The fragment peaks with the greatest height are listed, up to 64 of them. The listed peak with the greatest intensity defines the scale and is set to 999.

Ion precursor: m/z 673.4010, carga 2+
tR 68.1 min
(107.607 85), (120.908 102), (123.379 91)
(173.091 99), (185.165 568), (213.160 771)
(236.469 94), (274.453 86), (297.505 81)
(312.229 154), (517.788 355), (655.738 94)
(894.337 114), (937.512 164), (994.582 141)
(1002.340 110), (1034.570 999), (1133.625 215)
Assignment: VLVPLAAPSMSVR(+6.02) - 0.65; something else - 0.35
Peaks accounted for:
185.165,a2
213.160,b2
312.229,b3
517.788,y10²⁺
937.512,y9
1034.570,y10
1133.625,y11

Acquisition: Sample source (organism): Homo sapiens. Experimental condition: strain: MKN-45; material: cells; health: stomach cancer; fraction: fraction 7. Proteins were subjected to digestion with trypsin. Acquisition: HCD on Q Exactive.